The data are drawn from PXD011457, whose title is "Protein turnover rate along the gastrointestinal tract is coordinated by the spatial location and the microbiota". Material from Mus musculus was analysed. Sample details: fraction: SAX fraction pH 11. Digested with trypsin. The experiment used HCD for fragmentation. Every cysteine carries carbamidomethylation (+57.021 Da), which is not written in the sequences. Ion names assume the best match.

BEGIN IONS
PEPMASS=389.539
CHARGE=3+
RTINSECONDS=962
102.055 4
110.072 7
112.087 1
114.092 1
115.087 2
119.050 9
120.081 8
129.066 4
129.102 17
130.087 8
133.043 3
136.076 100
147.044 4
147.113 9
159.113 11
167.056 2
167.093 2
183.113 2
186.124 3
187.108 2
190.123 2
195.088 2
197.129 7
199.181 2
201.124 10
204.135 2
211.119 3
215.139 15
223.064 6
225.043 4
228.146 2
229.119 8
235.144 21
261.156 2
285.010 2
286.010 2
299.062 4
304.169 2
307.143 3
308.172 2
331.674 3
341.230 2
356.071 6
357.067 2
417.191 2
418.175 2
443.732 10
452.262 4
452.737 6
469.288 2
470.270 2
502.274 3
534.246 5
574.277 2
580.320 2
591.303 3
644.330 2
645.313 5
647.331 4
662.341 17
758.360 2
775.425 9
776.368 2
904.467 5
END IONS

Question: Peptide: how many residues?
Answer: 9 residues in total.

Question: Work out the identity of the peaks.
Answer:
mz,ion
147.113,y1+ +K
307.143,y2+ +C
591.303,y4+ +RQ
662.341,y5+ +A
331.674,y5++
775.425,y6+ +I
904.467,y7+ +E
452.737,y7++
502.274,y8++ +V
129.102,y1-H2O+
130.087,y1-NH3+
417.191,y3-H2O+
418.175,y3-NH3+
574.277,y4-NH3+
645.313,y5-NH3+
443.732,y7-H2O++
235.144,a2+
201.124,internal VE-CO
228.146,internal AR
229.119,internal VE
341.230,internal IAR
469.288,internal IARQ
470.270,internal EIAR
102.055,immonium E
112.087,immonium R-NH3
133.043,immonium C(cam)
136.076,immonium Y

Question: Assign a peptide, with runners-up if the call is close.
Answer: YVEIARQCK (0.99)

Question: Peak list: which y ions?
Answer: y1, y2, y4, y5, y6, y7 and y8.

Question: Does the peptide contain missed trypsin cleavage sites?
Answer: After R6; 1 in total.

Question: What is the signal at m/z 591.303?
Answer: m/z 591.303 is y4+: the last 4 residues (RQCK), charge 1+.